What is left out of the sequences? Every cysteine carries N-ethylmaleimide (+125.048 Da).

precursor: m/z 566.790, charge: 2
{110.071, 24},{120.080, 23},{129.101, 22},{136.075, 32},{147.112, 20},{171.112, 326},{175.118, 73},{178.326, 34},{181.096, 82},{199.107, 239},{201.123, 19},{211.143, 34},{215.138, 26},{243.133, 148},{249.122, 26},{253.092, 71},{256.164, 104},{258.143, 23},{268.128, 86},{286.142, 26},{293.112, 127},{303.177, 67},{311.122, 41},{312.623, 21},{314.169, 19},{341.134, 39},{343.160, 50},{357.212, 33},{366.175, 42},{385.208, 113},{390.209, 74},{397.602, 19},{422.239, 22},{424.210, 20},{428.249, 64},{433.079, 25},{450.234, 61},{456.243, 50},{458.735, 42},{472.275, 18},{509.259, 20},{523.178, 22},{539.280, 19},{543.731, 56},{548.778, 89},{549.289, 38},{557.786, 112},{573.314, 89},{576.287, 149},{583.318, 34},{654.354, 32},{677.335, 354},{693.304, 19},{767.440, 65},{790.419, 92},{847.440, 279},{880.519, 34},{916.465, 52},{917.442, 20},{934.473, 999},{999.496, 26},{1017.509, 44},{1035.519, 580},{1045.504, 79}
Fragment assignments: 175.118 y1, 303.177 y2, 390.209 y3, 576.287 y4, 677.335 y5, 790.419 y6, 847.440 y7, 934.473 y8, 1035.519 y9, 199.107 b2, 286.142 b3, 343.160 b4, 456.243 b5, 916.465 y8-H2O, 917.442 y8-NH3, 458.735 y8-H2O 2+, 1017.509 y9-H2O, 509.259 y9-H2O 2+, 181.096 b2-H2O, 268.128 b3-H2O, 539.280 b6-H2O, 171.112 a2, 258.143 a3, 428.249 a5, 557.786 p-H2O 2+, 215.138 int. LT
Peptide: PTSGLTWSQR (0.99)
Elemental formula: C49H77N15O16
Calculated mass: 1131.5673 Da
Explained intensity: 69%
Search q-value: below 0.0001
Observed mass: 1131.565 Da

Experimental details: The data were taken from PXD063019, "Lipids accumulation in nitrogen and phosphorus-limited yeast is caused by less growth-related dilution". Species in the dataset: Yarrowia lipolytica and Rhodotorula toruloides. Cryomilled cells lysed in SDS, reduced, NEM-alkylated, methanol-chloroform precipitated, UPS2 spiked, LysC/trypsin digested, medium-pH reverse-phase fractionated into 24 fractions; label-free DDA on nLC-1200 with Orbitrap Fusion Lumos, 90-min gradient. Sample conditions: strain: IFO0880; material: cells; method: label-free data-dependent acquisition, Orbitrap Fusion Lumos. Enzymatic digestion was performed using trypsin. The method of fragmentation was HCD.